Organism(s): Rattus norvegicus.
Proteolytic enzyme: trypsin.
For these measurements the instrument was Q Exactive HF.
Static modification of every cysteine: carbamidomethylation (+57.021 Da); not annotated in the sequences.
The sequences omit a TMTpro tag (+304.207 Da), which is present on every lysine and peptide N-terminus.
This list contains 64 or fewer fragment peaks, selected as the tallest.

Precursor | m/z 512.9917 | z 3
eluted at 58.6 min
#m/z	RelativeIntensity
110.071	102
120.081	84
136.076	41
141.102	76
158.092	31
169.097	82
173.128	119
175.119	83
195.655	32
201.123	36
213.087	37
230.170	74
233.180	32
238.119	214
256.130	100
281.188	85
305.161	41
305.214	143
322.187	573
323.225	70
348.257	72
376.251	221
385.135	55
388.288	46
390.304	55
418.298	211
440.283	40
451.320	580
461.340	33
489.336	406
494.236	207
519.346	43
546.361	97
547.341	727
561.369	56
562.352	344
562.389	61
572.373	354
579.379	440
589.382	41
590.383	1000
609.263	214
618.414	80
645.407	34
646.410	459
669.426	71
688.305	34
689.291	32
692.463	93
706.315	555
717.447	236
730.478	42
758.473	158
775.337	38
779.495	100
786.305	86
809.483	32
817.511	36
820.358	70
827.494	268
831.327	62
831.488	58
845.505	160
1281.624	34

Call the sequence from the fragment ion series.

The neutral mass is 1535.953 Da for the 3+ precursor at m/z 512.9917.

With water plus a proton (19.018) as the starting point, the y ladder from the C-terminus reads:
y1 451.320: +432.302 = K(+304.21)
y2 579.379: +128.059 = Q
y3 692.463: +113.084 = L/I
y4 779.495: +87.032 = S
From the last y ion to the whole peptide (MH+): 757.47 = an unassigned stretch

From a start of one proton (1.007), the b ions read from the N-terminal end:
b1 376.251: +375.244 = A with the terminal +304.21
b2 489.336: +113.085 = L/I
b3 590.383: +101.047 = T
b5 758.473: +168.090 = maybe A + P; order not shown
b6 845.505: +87.032 = S
Spacing between the final b ion and MH+ minus water: 673.44 = an unassigned stretch

So far the sequence reads ALT(168.090 Da)SLQK, with masses in place of the unread parts. Mass does not tell L from I, so L stands for either.

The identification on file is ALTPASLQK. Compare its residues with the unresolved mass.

- PA: calculated 168.090, observed 168.090
Whole peptide: calculated 1535.953 Da, measured 1535.953.

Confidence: almost certain
Assignments: 141.102 [int PA-CO] | 169.097 [int PA] | 173.128 [int SL-CO] | 201.123 [int SL] | 238.119 [int PAS-H2O] | 256.130 [int PAS] | 305.214 [intact tag] | 348.257 [a1] | 376.251 [b1] | 451.320 [y1] | 461.340 [a2] | 489.336 [b2] | 561.369 [y2-H2O] | 562.352 [y2-NH3] | 562.389 [a3] | 572.373 [b3-H2O] | 579.379 [y2] | 590.383 [b3] | 669.426 [b4-H2O] | 692.463 [y3] | 730.478 [a5] | 758.473 [b5] | 779.495 [y4] | 817.511 [a6] | 827.494 [b6-H2O] | 845.505 [b6]